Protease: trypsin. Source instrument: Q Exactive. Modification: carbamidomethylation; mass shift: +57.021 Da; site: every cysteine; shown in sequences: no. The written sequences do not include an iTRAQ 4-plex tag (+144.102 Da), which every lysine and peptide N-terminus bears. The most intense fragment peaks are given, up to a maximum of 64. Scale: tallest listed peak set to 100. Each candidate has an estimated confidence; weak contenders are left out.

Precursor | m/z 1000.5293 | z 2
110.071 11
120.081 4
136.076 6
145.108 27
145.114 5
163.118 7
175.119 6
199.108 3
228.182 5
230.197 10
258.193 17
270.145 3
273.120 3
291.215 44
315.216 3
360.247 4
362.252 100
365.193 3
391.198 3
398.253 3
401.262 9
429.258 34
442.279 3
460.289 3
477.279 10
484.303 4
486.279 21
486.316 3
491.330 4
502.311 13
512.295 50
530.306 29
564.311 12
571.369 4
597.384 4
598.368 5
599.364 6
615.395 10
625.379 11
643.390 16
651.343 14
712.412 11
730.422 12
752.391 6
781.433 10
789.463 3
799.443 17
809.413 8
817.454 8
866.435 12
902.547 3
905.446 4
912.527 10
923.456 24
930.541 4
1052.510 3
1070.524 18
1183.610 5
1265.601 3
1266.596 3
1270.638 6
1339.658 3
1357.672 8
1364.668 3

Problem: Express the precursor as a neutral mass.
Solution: Taking the proton mass 1.00728 off the m/z and then multiplying by 2 gives 1999.044 Da.

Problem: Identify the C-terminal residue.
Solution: Lysine, written K.

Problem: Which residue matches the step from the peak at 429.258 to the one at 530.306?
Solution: That is a gap of 101.048, so it matches threonine (T) (residue mass 101.048).

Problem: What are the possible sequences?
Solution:
#1 LGNTISSLFGGGTSSDAK, probability 99%

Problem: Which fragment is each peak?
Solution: 120.081 (immonium F), 145.108 (cleaved tag), 230.197 (a1), 258.193 (b1), 273.120 (internal-GNT), 291.215 (y1), 315.216 (b2), 362.252 (y2), 401.262 (a3), 429.258 (b3), 477.279 (y3), 502.311 (a4), 512.295 (b4-H2O), 530.306 (b4), 564.311 (y4), 615.395 (a5), 625.379 (b5-H2O), 643.390 (b5), 651.343 (y5), 712.412 (b6-H2O), 730.422 (b6), 752.391 (y6), 789.463 (a7), 799.443 (b7-H2O), 809.413 (y7), 817.454 (b7), 866.435 (y8), 902.547 (a8), 905.446 (y9-H2O), 912.527 (b8-H2O), 923.456 (y9), 930.541 (b8), 1052.510 (y10-H2O), 1070.524 (y10), 1183.610 (y11), 1270.638 (y12), 1339.658 (y13-H2O), 1357.672 (y13)

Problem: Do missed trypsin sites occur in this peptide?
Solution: Zero missed sites.

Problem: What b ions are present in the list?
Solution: b1, b2, b3, b4, b5, b6, b7 and b8.